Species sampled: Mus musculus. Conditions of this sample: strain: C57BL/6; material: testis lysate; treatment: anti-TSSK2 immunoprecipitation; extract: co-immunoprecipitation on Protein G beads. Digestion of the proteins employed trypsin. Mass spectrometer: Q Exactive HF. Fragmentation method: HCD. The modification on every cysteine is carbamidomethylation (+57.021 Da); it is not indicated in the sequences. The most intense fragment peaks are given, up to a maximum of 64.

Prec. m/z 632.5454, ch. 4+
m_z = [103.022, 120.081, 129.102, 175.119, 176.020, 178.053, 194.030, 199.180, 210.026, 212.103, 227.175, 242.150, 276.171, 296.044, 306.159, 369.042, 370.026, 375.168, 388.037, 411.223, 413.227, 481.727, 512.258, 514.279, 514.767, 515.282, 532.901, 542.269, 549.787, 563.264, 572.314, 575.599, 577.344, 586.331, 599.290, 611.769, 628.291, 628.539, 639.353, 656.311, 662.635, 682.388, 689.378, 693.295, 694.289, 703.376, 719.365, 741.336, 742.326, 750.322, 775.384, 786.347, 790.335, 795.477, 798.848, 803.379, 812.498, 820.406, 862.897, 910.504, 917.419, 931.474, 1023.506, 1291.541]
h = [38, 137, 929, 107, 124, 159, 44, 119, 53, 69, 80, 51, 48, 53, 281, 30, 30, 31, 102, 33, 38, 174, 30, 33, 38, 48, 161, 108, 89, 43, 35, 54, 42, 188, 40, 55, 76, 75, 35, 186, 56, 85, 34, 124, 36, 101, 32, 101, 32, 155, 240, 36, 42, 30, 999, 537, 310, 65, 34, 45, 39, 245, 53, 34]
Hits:
* RQQEGGFKPNYMENREQEMR: high, 99%
Precursor error: +1.3 ppm
Source protein: Paraspeckle component 1 (Pspc1, Q8R326)
Organism: Mus musculus
Residues whose order the peaks leave open: R1-Q3, M12-E13, N14-E16, Q17-E18
Marked peaks:
* 175.12 = y1
* 306.16 = y2
* 563.26 = y4
* 481.73 = y7++
* 611.77 = y9++
* 693.30 = y10++
* 750.32 = y11++
* 798.85 = y12++
* 532.90 = y12+++
* 862.90 = y13++
* 575.60 = y13+++
* 662.64 = y16+++
* 413.23 = b3
* 542.27 = b4
* 599.29 = b5
* 656.31 = b6
* 803.38 = b7
* 931.47 = b8
* 514.77 = b9++
* 741.34 = b18+++
* 790.34 = y12-NH3++
* 786.35 = b7-NH3
* 775.38 = a7
* 628.29 = prec-NH3++++
* 212.10 = int. PN
* 276.17 = int. FK
* 375.17 = int. PNY
* 120.08 = imm(F)
* 628.54 = prec-NH3++++ 13C